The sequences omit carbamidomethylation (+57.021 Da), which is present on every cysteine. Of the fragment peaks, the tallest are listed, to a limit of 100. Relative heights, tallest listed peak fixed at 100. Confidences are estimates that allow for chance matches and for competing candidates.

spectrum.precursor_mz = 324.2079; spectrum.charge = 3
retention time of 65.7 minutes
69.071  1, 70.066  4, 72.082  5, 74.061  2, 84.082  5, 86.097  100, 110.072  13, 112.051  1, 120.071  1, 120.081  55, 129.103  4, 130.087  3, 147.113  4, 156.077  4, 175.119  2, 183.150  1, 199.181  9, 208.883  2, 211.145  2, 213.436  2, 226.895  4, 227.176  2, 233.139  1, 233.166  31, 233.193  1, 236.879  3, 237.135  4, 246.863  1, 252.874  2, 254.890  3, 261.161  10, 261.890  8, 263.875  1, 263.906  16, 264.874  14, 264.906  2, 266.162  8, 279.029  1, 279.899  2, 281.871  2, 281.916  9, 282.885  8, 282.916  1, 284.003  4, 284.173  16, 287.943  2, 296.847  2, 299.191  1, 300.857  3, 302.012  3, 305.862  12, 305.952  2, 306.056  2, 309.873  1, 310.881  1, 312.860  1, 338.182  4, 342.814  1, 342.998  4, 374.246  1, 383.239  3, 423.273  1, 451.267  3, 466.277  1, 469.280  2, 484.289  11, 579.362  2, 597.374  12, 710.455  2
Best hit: LFLLTVHK, probability 99%
PTMs: none; Calculated monoisotopic mass: 969.6011 Da; Cleavages seen: 6 of 7; Protein match: Tyrosine-protein kinase BTK (BTK, Q06187); Measured neutral mass: 969.602 Da; Order taken from the database: L1-F2
Peak assignments: {"y1": 147.113, "y1++": 74.061, "y2": 284.173, "y3": 383.239, "y4": 484.289, "y5": 597.374, "y5++": 299.191, "y6": 710.455, "b2": 261.161, "b3": 374.246, "y1-H2O": 129.103, "y1-NH3": 130.087, "y2-H2O": 266.162, "y4-H2O": 466.277, "y5-H2O": 579.362, "a2": 233.166, "int LL-CO": 199.181, "int LL": 227.176, "int VH": 237.135, "int TVH": 338.182, "int LTVH": 451.267, "imm. V": 72.082, "imm. K-NH3": 84.082, "imm. L/I": 86.097, "imm. H": 110.072, "imm. F": 120.081}

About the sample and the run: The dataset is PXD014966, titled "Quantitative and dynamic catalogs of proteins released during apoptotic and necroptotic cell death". The material is from Homo sapiens. The sample: time: 7 h; method: label-free. Peptides were produced with trypsin as the protease. Fragmentation was done with HCD.